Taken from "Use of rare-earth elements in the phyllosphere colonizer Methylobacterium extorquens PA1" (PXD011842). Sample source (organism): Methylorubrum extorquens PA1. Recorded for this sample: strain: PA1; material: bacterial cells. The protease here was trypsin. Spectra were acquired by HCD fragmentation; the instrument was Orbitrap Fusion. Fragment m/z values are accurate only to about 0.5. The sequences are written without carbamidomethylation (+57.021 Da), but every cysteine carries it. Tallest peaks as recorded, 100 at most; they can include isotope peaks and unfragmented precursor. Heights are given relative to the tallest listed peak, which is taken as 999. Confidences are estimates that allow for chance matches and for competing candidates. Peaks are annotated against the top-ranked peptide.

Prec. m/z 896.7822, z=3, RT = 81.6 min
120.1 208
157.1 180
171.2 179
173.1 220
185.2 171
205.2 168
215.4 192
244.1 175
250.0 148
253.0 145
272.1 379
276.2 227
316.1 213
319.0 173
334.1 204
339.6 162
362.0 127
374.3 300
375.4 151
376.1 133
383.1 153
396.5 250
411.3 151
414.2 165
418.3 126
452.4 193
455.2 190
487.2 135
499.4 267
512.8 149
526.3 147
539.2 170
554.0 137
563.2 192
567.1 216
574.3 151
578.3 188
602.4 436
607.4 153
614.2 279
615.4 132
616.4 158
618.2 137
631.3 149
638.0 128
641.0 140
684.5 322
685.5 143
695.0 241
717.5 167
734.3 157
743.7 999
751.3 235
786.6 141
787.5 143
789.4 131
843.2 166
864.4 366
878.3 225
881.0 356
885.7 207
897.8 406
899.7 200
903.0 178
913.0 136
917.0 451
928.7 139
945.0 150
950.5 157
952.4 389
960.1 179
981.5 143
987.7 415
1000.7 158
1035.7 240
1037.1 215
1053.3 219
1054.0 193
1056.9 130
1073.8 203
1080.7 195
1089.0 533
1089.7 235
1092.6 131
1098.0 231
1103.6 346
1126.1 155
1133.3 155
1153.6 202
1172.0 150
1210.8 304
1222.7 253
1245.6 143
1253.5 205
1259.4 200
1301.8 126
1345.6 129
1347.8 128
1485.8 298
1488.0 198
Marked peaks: Imm-F = 120.1 | b(2) = 171.2 | y(5) = 602.4 | y(14)++ = 743.7 | y(7) = 786.6 | b(16)++ = 787.5 | y(16)++ = 881.0 | y(8) = 885.7 | y(18)++ or b(19)++ = 952.4 | y(19)++ or b(20)++ = 987.7 | y(9) = 1000.7 | y(20)++ = 1053.3 | y(21)++ = 1089.0 | y(12) = 1301.8 | y(14) = 1485.8
Best candidate: IGVNEAMAAAFQPSDADDVALADRLK
P(correct): 90%
Other possibilities: none close
Molecular formula: C115H186N32O40S | Calculated monoisotopic mass: 2687.3225 Da | Intensity explained: 23% | Observed mass: 2687.325 Da | Stretches of unproven order: I1-G2, V3-E5, M7-A10, F11-Q12, P13-S14, D15-A16, A20-L21, A22-K26